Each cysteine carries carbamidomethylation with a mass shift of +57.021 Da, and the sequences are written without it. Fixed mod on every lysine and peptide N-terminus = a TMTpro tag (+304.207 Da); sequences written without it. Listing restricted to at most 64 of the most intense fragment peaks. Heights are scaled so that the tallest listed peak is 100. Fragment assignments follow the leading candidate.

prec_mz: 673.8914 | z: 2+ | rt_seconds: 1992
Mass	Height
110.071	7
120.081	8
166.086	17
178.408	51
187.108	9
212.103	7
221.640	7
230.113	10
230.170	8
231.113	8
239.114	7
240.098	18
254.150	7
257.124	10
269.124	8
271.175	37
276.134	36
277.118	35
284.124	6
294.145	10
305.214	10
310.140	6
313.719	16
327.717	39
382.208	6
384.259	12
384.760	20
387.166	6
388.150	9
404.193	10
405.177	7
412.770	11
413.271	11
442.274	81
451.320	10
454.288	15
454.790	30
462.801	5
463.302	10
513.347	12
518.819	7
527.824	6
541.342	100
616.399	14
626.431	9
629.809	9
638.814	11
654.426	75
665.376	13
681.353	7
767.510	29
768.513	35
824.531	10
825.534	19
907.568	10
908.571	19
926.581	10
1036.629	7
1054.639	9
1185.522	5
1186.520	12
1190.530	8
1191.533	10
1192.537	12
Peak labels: y1 +F at 166.086, y2 +Q at 294.145, b1 +H at 442.274, b2 +V at 541.342, b3 +I at 654.426, b4 +L at 767.510, b4(2+) at 384.259, b5 +G at 824.531, b5(2+) at 412.770, y2-H2O at 276.134, y2-NH3 at 277.118, y3-H2O at 404.193, y3-NH3 at 405.177, b6-H2O at 907.568, b6-H2O(2+) at 454.288, a2 at 513.347, a3 at 626.431, p-NH3(2+) at 665.376, internal TQ-H2O at 212.103, internal TQ at 230.113, internal QQ at 257.124, imm H at 110.071, imm F at 120.081, intact tag at 305.214, b5(2+) isotope at 413.271
Candidate: HVILGTQQF
Match confidence: 99%
Also possible: none
PTMs: only the fixed ones
Formula: C56[13C]7H100N14[15N]2O16
Monoisotopic mass: 1345.7679 Da
Bonds covered: 7 of 8
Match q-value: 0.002
Species: Homo sapiens
Peptide ends: one end was not made by the enzyme
Residues the ladder does not order: T6-Q7

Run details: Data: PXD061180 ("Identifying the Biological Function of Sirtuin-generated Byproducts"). The sample was taken from Homo sapiens. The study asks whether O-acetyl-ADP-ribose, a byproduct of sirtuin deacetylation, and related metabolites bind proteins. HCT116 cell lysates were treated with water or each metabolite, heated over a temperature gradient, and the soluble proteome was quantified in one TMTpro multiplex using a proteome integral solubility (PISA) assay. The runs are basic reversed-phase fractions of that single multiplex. HCT116 NP-40 lysates treated 30 min with 1 mM metabolite or water, heated 48-58 °C, soluble fraction pooled, SP3 trypsin/LysC digestion, TMTpro labelling, basic RP fractionation (12 fractions), nanoLC-MS/MS on Orbitrap Fusion Lumos, HCD MS2. Conditions of this sample: strain: HCT116; material: cell lysate; extract: soluble fraction after 48-58 °C heat gradient; multiplexed treatments: water control, O-acetyl-ADP-ribose, ADP-ribose, nicotinamide, NAD, AMP (1 mM each). Digestion of the proteins employed trypsin. The peptide ions were fragmented by HCD; the mass spectrometer was Orbitrap Fusion Lumos.